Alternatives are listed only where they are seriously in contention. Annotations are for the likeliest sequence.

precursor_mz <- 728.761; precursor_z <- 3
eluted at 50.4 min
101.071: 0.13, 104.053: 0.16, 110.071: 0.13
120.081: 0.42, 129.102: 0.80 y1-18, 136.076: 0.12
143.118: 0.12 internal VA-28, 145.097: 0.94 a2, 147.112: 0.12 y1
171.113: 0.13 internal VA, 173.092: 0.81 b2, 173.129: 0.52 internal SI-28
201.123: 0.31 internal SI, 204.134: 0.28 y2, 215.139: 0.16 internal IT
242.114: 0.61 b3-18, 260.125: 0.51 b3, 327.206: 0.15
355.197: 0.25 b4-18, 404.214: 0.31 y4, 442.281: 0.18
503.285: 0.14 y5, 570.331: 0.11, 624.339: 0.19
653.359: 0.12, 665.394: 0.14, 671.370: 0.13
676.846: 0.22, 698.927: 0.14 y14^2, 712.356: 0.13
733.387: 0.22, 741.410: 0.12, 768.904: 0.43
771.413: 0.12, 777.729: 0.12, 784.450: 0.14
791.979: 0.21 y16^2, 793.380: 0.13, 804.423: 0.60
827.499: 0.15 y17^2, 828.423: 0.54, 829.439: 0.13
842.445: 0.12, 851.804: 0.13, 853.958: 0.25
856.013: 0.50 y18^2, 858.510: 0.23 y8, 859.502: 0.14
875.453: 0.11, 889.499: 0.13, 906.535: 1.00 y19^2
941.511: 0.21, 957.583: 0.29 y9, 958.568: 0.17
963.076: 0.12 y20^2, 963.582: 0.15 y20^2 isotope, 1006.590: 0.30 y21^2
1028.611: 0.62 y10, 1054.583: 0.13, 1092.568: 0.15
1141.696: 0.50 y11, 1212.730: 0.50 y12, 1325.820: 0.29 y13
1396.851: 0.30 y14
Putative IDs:
1. TASITGASVALAIAVNKLVAEGK, 99%
PTMs: none | Elemental formula: C96H170N26O31 | Calculated monoisotopic mass: 2183.2525 Da | Cleavages seen: 17 of 22 | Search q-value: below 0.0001 | Taxon: Akkermansia muciniphila | Observed mass: 2183.261 Da | Order not fixed by the main ion series: T1-A2, S8-V9, N16-L18, A20-E21

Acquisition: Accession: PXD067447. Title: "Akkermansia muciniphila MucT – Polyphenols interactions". Taxon: Akkermansia muciniphila ATCC BAA-835. Sample details: strain: MucT (ATCC BAA-835); material: cells; medium: basal medium; treatment: vehicle control; time: 12 h. The proteins were cleaved with trypsin. Spectra were recorded on Orbitrap Exploris 480 using HCD fragmentation.